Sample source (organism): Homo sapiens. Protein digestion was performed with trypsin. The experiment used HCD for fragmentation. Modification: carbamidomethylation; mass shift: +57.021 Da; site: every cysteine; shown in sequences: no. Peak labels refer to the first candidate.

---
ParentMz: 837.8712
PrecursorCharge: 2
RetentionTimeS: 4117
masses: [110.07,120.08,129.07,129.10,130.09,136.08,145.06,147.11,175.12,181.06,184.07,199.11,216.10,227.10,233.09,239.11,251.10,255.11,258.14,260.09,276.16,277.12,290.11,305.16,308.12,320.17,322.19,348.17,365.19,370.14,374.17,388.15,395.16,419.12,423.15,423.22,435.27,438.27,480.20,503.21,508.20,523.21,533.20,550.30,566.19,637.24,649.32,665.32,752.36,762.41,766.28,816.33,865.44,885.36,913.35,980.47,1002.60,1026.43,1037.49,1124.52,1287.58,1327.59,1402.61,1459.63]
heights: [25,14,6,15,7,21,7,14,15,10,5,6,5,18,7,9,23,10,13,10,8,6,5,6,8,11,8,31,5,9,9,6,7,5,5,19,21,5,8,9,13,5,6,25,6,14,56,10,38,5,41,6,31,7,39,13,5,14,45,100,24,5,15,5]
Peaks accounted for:
175.12: y(1)
322.19: y(2)
435.27: y(3)
550.30: y(4)
665.32: y(5)
752.36: y(6)
865.44: y(7)
980.47: y(8)
1037.49: y(9)
1124.52: y(10)
1287.58: y(11)
1402.61: y(12)
1459.63: y(13)
129.07: b(2)
216.10: b(3)
388.15: b(5)
305.16: y(2)-NH3
255.11: b(4)-H2O
370.14: b(5)-H2O
533.20: b(6)-H2O
145.06: int GS
233.09: int YS-H2O
251.10: int YS
260.09: int SGN(+0.98)
290.11: int YSG-H2O
308.12: int YSG
423.15: int SGN(+0.98)Y
120.08: imm F
136.08: imm Y
First choice: AGSGN(+0.98)YSGDISDDLFR [high]
Molecular formula: C70H103N19O29
Theoretical neutral mass: 1673.7169 Da
Mass error: +6.5 ppm
Explained intensity: 52%
Bonds covered: 14 of 15
From protein: Cholesterol side-chain cleavage enzyme, mitochondrial (CYP11A1, P05108)